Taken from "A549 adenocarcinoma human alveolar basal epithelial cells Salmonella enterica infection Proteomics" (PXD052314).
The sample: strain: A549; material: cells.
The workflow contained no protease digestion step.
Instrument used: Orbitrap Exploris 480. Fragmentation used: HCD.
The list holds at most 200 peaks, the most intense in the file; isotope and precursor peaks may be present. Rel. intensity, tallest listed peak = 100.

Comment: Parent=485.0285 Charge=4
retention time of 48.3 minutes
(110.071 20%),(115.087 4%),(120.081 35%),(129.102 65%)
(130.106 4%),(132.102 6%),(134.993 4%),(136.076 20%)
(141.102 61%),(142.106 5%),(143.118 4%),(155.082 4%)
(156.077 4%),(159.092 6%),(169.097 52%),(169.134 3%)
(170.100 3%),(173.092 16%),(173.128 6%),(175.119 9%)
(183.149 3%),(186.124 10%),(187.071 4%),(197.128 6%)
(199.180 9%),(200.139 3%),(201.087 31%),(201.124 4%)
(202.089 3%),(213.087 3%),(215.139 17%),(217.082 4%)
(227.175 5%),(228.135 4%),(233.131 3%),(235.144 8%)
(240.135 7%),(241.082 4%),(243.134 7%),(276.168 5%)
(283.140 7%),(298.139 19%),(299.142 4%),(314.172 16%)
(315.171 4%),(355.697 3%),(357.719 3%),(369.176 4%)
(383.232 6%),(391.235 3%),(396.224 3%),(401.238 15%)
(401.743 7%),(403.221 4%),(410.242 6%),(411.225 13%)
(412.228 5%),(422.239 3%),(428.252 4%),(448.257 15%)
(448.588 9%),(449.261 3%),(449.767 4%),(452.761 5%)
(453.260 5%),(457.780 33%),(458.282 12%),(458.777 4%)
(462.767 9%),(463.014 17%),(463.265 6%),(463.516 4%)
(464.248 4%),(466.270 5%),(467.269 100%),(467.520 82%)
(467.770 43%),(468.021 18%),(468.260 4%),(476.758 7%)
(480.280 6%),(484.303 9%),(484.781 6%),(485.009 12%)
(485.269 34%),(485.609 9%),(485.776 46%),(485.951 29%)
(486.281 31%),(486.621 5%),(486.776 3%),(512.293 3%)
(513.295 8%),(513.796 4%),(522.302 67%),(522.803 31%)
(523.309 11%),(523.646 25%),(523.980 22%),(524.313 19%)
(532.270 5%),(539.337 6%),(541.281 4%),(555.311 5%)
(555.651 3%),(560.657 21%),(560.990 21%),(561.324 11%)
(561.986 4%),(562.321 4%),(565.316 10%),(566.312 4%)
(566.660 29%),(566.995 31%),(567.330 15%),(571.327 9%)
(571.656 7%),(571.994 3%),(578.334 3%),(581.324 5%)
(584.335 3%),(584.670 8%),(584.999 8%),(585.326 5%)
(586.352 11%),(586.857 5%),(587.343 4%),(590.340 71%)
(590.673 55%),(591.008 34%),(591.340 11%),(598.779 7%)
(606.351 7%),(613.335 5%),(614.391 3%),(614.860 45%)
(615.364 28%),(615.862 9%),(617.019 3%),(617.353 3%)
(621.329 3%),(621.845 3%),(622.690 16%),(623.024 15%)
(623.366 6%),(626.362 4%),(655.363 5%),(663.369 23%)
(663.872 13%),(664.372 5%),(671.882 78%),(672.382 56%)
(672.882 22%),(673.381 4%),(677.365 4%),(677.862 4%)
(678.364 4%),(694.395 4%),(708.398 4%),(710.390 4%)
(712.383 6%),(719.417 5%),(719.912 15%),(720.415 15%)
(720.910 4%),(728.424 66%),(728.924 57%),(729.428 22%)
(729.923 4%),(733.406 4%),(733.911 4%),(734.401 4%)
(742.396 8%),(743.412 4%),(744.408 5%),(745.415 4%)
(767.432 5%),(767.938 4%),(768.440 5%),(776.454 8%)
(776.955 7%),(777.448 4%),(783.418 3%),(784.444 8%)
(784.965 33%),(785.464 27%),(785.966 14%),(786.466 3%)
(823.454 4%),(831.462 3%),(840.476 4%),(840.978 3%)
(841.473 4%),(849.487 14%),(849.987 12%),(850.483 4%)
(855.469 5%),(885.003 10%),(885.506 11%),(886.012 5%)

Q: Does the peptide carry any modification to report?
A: None.

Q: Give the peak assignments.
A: 175.119: y1+ +R | 215.139: y5+++ | 357.719: y6++ +A | 401.238: y7++ +S | 457.780: y8++ +I | 522.302: y9++ +E | 586.352: y10++ +K | 391.235: y10+++ | 614.860: y11++ +G | 410.242: y11+++ | 671.882: y12++ +N | 448.257: y12+++ | 728.424: y13++ +L | 784.965: y14++ +I | 523.646: y14+++ | 849.487: y15++ +E | 566.660: y15+++ | 885.003: y16++ +A | 590.340: y16+++ | 622.690: y17+++ +P | 467.269: y17++++ | 169.097: b2+ +AP | 240.135: b3+ +A | 369.176: b4+ +E | 784.444: y7-NH3+ | 513.295: y9-H2O++ | 606.351: y11-NH3++ | 663.369: y12-NH3++ | 719.417: y13-H2O++ | 719.912: y13-NH3++ | 776.454: y14-NH3++ | 840.476: y15-H2O++ | 464.248: b5-H2O+ | 141.102: a2+ | 173.092: internal AE-CO | 173.128: internal IS-CO | 186.124: internal GK | 199.180: internal IL-CO | 200.139: internal LN-CO | 201.087: internal AE | 201.124: internal IS | 227.175: internal IL | 228.135: internal LN | 243.134: internal EI | 298.139: internal PAE | 314.172: internal AEI | 411.225: internal PAEI | 428.252: internal GKEI | 142.106: a2+ isotope | 170.100: b2+ isotope | 202.089: internal AE isotope | 299.142: internal PAE isotope | 401.743: y7++ isotope | 412.228: internal PAEI isotope | 448.588: y12+++ isotope | 458.282: y8++ isotope | 467.520: y17++++ isotope | 467.770: y17++++ 2nd isotope | 468.021: y17++++ 3rd isotope | 513.796: y9-H2O++ isotope | 522.803: y9++ isotope | 523.309: y9++ 2nd isotope | 523.980: y14+++ isotope | 524.313: y14+++ 2nd isotope | 566.995: y15+++ isotope | 567.330: y15+++ 2nd isotope | 586.857: y10++ isotope | 590.673: y16+++ isotope | 591.008: y16+++ 2nd isotope | 591.340: y16+++ 3rd isotope | 615.364: y11++ isotope | 615.862: y11++ 2nd isotope | 623.024: y17+++ isotope | 663.872: y12-NH3++ isotope | 664.372: y12-NH3++ 2nd isotope | 672.382: y12++ isotope | 672.882: y12++ 2nd isotope | 673.381: y12++ 3rd isotope | 720.415: y13-NH3++ isotope | 720.910: y13-NH3++ 2nd isotope | 728.924: y13++ isotope | 729.428: y13++ 2nd isotope | 776.955: y14-NH3++ isotope | 785.464: y14++ isotope | 785.966: y14++ 2nd isotope | 786.466: y14++ 3rd isotope | 840.978: y15-H2O++ isotope | 841.473: y15-H2O++ 2nd isotope | 849.987: y15++ isotope | 850.483: y15++ 2nd isotope | 885.506: y16++ isotope | 886.012: y16++ 2nd isotope

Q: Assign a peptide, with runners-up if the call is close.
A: APAEILNGKEISAQIRAR (prob. 99%)